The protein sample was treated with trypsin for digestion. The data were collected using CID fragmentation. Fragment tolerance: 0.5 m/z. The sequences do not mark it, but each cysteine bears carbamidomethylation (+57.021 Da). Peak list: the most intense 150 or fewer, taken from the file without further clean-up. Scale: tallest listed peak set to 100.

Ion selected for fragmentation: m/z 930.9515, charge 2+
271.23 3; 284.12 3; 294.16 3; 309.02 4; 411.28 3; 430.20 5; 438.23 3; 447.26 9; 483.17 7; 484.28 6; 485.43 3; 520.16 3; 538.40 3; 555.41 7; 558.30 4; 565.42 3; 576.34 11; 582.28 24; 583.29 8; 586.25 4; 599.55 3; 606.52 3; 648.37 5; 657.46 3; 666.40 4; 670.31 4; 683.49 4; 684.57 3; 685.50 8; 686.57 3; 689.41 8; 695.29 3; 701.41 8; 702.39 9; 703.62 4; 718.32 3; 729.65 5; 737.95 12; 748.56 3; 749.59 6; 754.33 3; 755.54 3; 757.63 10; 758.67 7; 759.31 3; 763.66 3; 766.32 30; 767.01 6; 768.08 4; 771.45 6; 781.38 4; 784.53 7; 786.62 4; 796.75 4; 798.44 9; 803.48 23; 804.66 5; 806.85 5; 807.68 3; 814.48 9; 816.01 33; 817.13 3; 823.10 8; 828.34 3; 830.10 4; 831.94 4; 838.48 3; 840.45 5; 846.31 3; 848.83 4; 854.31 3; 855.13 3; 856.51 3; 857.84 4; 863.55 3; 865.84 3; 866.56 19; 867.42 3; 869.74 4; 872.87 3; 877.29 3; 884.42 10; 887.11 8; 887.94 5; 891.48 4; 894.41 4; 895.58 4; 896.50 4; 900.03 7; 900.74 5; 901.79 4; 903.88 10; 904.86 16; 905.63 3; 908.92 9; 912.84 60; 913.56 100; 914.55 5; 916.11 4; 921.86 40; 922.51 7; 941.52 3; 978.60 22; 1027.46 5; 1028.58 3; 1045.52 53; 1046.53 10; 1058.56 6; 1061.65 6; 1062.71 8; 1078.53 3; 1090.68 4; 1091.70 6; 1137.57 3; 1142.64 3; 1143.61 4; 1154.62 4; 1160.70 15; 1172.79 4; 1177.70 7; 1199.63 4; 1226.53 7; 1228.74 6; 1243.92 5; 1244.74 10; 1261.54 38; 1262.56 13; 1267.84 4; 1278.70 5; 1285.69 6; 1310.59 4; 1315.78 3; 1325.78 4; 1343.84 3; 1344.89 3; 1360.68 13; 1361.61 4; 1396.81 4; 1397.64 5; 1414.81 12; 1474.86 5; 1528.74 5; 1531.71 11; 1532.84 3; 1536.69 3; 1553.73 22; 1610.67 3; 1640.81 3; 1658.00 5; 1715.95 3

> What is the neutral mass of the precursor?
Computed: 1859.888 Da. Method: (m/z − 1.00728) × 2.

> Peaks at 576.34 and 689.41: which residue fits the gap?
Difference 113.07, in line with leucine or isoleucine (L/I) (residue mass 113.08).

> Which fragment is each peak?
y9	1045.52
prec-H2O(2+)	921.86
y11	1261.54
y15(2+)	816.01
y14(2+)	766.32
b6-H2O	582.28
y7	803.48
y16(2+)	866.56
y10	1160.70
y11 isotope	1262.56
y12	1360.68
b13	1414.81
y13(2+)	737.95
y5	576.34
y14	1531.71
y14-H2O(2+)	757.63
y9 isotope	1046.53
b8-H2O	798.44
y4	447.26
y6	689.41
b7	701.41
b5-H2O	483.17
b10	1058.56
b12	1285.69
y4-NH3	430.20
b13-NH3	1397.64
b14	1528.74
y7 isotope	804.66
y13	1474.86
y12 isotope	1361.61
b7-H2O	683.49
b11-H2O	1154.62
y5-H2O	558.30
y14 isotope	1532.84
y10-H2O	1142.64
b15-NH3	1640.81

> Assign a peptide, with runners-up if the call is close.
ETVGNVTDNKNLENEGK (prob. 99%)